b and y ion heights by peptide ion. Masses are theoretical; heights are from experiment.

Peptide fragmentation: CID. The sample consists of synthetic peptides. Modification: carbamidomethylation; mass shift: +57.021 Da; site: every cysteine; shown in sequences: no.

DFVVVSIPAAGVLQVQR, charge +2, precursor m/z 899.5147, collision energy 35
#1 1038.605 10000 [y10]
#2 643.389 3555 [y5]
#3 742.457 3433 [y6]
#4 1238.722 1077 [y12]
#5 799.478 932 [y7]
#6 530.305 675 [y4]
#7 760.424 557 [b7]
#8 461.239 526 [b4]
#9 1151.690 512 [y11]
#10 560.308 506 [b5]
#11 1337.790 363 [y13]
#12 647.340 345 [b6]
#13 362.171 331 [b3]
#14 870.516 317 [y8]
#15 1268.725 215 [b13]
#16 402.246 161 [y3]
#17 1396.783 140 [b14]
#18 1155.641 108 [b12]
#19 999.551 106 [b10]
#20 1495.852 105 [b15]
#21 303.178 82 [y2]
#22 941.553 80 [y9]
#23 1623.911 73 [b16]
#24 519.806 66 [y10++]
#25 669.399 63 [y13++]
#26 263.103 53 [b2]
#27 1056.572 50 [b11]
#28 1436.858 47 [y14]
#29 768.467 43 [y15++]
#30 576.348 21 [y11++]
#31 857.477 12 [b8]
#32 928.514 11 [b9]
#33 471.280 6 [y9++]
#34 435.761 1 [y8++]

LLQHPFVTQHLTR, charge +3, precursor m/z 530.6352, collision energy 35
#1 549.806 10000 [y9++]
#2 682.365 5190 [y11++]
#3 618.336 3813 [y10++]
#4 492.293 2820 [b4]
#5 738.907 2456 [y12++]
#6 389.251 1945 [y3]
#7 227.175 1609 [b2]
#8 526.310 1484 [y4]
#9 601.327 1453 [b10++]
#10 755.416 1263 [y6]
#11 1098.605 1160 [y9]
#12 276.167 1058 [y2]
#13 835.482 1012 [b7]
#14 654.368 978 [y5]
#15 657.870 953 [b11++]
#16 355.234 905 [b3]
#17 263.658 756 [y4++]
#18 378.212 733 [y6++]
#19 501.280 731 [y8++]
#20 854.484 643 [y7]
#21 427.746 639 [y7++]
#22 418.245 613 [b7++]
#23 1001.553 531 [y8]
#24 175.119 526 [y1]
#25 468.769 492 [b8++]
#26 1064.589 471 [b9]
#27 736.414 344 [b6]
#28 327.688 301 [y5++]
#29 708.393 285 [b12++]
#30 589.346 216 [b5]
#31 936.530 213 [b8]
#32 368.711 159 [b6++]
#33 295.176 66 [b5++]
#34 195.129 27 [y3++]
#35 1201.648 10 [b10]

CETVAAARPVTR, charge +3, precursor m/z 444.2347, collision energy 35
#1 521.312 10000 [y10++]
#2 421.254 6528 [y8++]
#3 470.788 3132 [y9++]
#4 290.081 1656 [b2]
#5 585.833 1401 [y11++]
#6 385.735 1217 [y7++]
#7 472.288 963 [y4]
#8 391.128 623 [b3]
#9 430.208 551 [b8++]
#10 350.217 514 [y6++]
#11 528.269 274 [b10++]
#12 175.119 224 [y1]
#13 314.698 210 [y5++]
#14 561.234 188 [b5]
#15 375.235 184 [y3]
#16 490.197 126 [b4]
#17 578.793 111 [b11++]
#18 628.389 84 [y5]
#19 703.308 68 [b7]
#20 236.648 58 [y4++]
#21 276.167 55 [y2]
#22 632.271 35 [b6]
#23 699.426 31 [y6]
#24 770.463 27 [y7]
#25 478.735 22 [b9++]
#26 188.121 19 [y3++]
#27 859.409 8 [b8]
#28 940.569 3 [y9]
#29 1055.530 2 [b10]
#30 841.500 2 [y8]